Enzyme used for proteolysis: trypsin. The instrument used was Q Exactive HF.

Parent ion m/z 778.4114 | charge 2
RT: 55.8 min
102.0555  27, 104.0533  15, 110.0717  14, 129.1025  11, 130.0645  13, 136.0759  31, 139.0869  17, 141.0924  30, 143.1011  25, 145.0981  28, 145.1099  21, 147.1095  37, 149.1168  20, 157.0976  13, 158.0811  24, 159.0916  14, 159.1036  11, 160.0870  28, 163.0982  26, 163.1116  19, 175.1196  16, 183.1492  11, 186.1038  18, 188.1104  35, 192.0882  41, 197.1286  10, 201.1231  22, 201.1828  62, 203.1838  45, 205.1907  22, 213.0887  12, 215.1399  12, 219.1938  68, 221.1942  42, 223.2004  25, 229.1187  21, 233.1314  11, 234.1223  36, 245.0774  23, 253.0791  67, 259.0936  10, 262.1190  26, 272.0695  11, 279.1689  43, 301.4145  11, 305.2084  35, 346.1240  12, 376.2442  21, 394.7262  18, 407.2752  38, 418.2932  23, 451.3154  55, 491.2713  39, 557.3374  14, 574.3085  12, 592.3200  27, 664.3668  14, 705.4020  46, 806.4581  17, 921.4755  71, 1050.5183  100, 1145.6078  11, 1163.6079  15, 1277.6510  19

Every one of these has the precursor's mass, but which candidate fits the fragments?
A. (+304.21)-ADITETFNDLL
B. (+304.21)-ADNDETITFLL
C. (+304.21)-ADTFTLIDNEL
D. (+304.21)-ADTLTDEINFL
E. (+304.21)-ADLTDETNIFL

D = (+304.21)-ADTLTDEINFL. In terms of matched b and y ions, the counts are 3 for A, 2 for B, 3 for C, 10 for D and 6 for E.

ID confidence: 99%
Peak assignments: 1050.5183: b7; 921.4755: b6; 705.4020: b4; 279.1689: y2; 491.2713: b2; 305.2084: intact tag; 592.3200: b3; 102.0555: imm(E); 376.2442: b1; 1277.6510: b9; 806.4581: b5; 1163.6079: b8; 574.3085: b3-H2O; 346.1240: internal TDE; 1145.6078: b8-H2O